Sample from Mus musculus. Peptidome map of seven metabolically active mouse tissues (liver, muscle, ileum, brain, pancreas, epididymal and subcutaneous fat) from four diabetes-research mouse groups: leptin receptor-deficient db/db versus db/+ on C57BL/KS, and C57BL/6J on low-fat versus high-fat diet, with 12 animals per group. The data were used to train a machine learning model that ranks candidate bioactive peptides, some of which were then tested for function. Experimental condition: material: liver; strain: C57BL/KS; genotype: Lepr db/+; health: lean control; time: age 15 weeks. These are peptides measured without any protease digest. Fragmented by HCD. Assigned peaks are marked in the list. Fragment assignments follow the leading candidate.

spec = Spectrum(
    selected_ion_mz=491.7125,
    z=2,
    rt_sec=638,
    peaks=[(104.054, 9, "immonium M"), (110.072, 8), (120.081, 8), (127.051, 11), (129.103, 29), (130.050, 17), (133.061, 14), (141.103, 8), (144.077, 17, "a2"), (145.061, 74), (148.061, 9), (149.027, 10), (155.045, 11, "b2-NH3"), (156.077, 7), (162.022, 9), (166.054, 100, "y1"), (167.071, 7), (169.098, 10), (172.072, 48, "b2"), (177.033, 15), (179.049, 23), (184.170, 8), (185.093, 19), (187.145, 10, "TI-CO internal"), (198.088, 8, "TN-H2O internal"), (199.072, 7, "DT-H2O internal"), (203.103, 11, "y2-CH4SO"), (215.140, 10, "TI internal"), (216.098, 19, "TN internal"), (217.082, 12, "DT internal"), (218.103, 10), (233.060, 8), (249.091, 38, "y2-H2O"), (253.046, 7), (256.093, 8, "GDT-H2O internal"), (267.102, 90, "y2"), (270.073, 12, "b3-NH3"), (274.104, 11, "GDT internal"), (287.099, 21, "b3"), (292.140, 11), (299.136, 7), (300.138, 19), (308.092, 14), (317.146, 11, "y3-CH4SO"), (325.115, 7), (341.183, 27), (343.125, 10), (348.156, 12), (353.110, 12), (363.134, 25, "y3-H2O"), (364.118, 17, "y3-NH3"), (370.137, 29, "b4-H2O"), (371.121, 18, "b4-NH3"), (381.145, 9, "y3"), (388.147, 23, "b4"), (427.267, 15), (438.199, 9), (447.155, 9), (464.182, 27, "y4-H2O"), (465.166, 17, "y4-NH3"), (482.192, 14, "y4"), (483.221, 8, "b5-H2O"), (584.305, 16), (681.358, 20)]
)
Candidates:
1) NGDTITNTM[+15.9949]: 99%
PTMs: oxidation on M9
Formula: C37H63N11O18S
Backbone bonds with an ion: 7 of 8
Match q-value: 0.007
Species: Mus musculus